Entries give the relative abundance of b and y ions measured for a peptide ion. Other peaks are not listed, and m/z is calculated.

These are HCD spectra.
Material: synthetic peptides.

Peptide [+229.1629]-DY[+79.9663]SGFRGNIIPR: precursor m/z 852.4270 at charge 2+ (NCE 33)
[175.119, 28] [y1]  [272.172, 100] [y2]  [345.197, 41] [b1]  [385.256, 24] [y3]  [498.340, 10] [y4]
[515.301, 2] [y9²⁺]  [518.229, 4] [b6²⁺]  [558.817, 4] [y10²⁺]  [588.227, 7] [b2]  [603.761, 7] [b8²⁺]
[612.383, 6] [y5]  [660.303, 12] [b9²⁺]  [669.404, 28] [y6]  [675.259, 6] [b3]  [680.332, 60] [y11²⁺]
[716.845, 31] [b10²⁺]  [732.280, 5] [b4]  [765.371, 13] [b11²⁺]  [879.349, 5] [b5]  [972.574, 2] [y8]
[1029.595, 3] [y9]  [1035.450, 8] [b6]  [1116.627, 3] [y10]  [1206.514, 4] [b8]  [1319.598, 5] [b9]
[1359.657, 7] [y11]  [1432.682, 16] [b10]  [1529.735, 6] [b11]

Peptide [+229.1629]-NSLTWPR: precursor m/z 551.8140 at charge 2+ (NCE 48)
[175.119, 47] [y1]  [272.172, 51] [y2]  [344.213, 42] [b1]  [431.245, 100] [b2]  [458.251, 10] [y3]
[544.329, 65] [b3]  [559.299, 7] [y4]  [645.377, 40] [b4]  [672.383, 3] [y5]  [759.415, 6] [y6]
[831.456, 1] [b5]

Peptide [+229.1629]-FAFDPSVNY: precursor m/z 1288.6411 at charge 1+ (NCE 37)
[296.124, 2] [y2]  [377.239, 57] [b1]  [448.276, 59] [b2]  [579.277, 2] [y5]  [595.344, 22] [b3]
[710.371, 100] [b4]  [807.424, 2] [b5]  [894.456, 6] [b6]  [993.524, 1] [b7]

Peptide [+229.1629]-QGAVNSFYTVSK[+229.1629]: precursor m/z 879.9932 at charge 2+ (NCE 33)
[358.229, 89] [b1]  [376.276, 60] [y1]  [415.250, 37] [b2]  [463.308, 100] [y2]  [486.287, 93] [b3]
[487.281, 15] [y6²⁺]  [562.376, 50] [y3]  [585.356, 76] [b4]  [663.424, 60] [y4]  [699.399, 51] [b5]
[786.431, 40] [b6]  [826.487, 59] [y5]  [933.499, 52] [b7]  [973.556, 37] [y6]  [1060.588, 40] [y7]
[1096.562, 39] [b8]  [1174.631, 44] [y8]  [1197.610, 31] [b9]  [1273.699, 18] [y9]  [1296.679, 23] [b10]
[1383.711, 8] [b11]  [1401.758, 32] [y11]

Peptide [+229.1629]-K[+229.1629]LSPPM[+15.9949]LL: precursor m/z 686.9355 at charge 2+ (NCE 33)
[245.186, 6] [y2]  [442.802, 7] [b4²⁺]  [489.274, 5] [y4]  [491.328, 4] [b5²⁺]  [564.846, 100] [b6²⁺]
[586.327, 39] [y5]  [587.428, 10] [b1]  [621.388, 66] [b7²⁺]  [673.359, 3] [y6]  [700.512, 14] [b2]
[787.544, 46] [b3]  [1128.685, 2] [b6]

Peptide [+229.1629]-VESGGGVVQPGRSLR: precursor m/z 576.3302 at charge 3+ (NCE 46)
[175.119, 55] [y1]  [288.203, 6] [y2]  [329.239, 20] [b1]  [343.209, 9] [y6²⁺]  [375.235, 11] [y3]
[456.772, 3] [y8²⁺]  [458.281, 18] [b2]  [545.313, 7] [b3]  [563.328, 2] [y11²⁺]  [588.358, 2] [y5]
[591.839, 2] [y12²⁺]  [602.335, 8] [b4]  [635.355, 7] [y13²⁺]  [659.356, 20] [b5]  [676.878, 3] [b12²⁺]
[685.410, 12] [y6]  [699.876, 6] [y14²⁺]  [716.378, 100] [b6]  [813.469, 2] [y7]  [815.446, 30] [b7]
[912.537, 3] [y8]  [914.514, 6] [b8]  [1042.573, 2] [b9]

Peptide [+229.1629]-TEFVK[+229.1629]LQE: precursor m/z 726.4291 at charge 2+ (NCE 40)
[148.060, 5] [y1]  [276.119, 3] [y2]  [331.218, 44] [b1]  [460.260, 98] [b2]  [532.331, 66] [b5²⁺]
[588.873, 25] [b6²⁺]  [607.329, 100] [b3]  [652.903, 16] [b7²⁺]  [706.397, 66] [b4]  [746.461, 37] [y4]
[845.529, 19] [y5]  [992.598, 18] [y6]  [1121.640, 10] [y7]

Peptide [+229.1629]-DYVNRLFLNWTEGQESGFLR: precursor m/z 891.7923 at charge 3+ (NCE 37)
[175.119, 100] [y1]  [288.203, 9] [y2]  [345.197, 59] [b1]  [435.271, 5] [y3]  [439.240, 27] [b5²⁺]
[492.293, 14] [y4]  [508.260, 27] [b2]  [569.316, 23] [b7²⁺]  [579.325, 68] [y5]  [607.329, 32] [b3]
[625.858, 18] [b8²⁺]  [682.880, 59] [b9²⁺]  [708.367, 18] [y6]  [721.372, 14] [b4]  [775.919, 18] [b10²⁺]
[826.443, 18] [b11²⁺]  [877.473, 27] [b5]  [890.965, 36] [b12²⁺]  [893.448, 68] [y8]  [919.475, 14] [b13²⁺]
[983.505, 18] [b14²⁺]  [1022.490, 32] [y9]  [1048.026, 14] [b15²⁺]  [1083.558, 5] [y18²⁺]  [1091.542, 5] [b16²⁺]
[1120.053, 14] [b17²⁺]  [1123.538, 36] [y10]  [1165.090, 32] [y19²⁺]  [1250.129, 9] [b19²⁺]  [1309.617, 18] [y11]
[1364.752, 9] [b9]  [1536.744, 5] [y13]

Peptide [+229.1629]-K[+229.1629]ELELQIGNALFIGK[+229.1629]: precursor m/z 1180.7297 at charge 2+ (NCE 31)
[376.276, 26] [y1]  [433.297, 88] [y2]  [546.381, 39] [y3]  [587.428, 32] [b1]  [693.450, 32] [y4]
[716.471, 24] [b2]  [777.966, 23] [b10²⁺]  [834.508, 26] [b11²⁺]  [908.043, 100] [b12²⁺]  [958.597, 36] [b4]
[964.585, 23] [b13²⁺]  [1048.635, 94] [y8]  [1071.681, 30] [b5]  [1161.719, 29] [y9]  [1199.740, 41] [b6]
[1289.778, 35] [y10]  [1312.824, 36] [b7]  [1402.862, 24] [y11]  [1483.888, 27] [b9]

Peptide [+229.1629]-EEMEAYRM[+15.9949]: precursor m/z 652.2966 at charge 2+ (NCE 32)
[166.053, 13] [y1]  [322.154, 1] [y2]  [359.213, 21] [b1]  [485.218, 2] [y3]  [488.255, 30] [b2]
[569.774, 61] [b7²⁺]  [619.296, 27] [b3]  [685.297, 2] [y5]  [748.339, 90] [b4]  [816.338, 6] [y6]
[819.376, 100] [b5]  [945.380, 8] [y7]  [982.439, 46] [b6]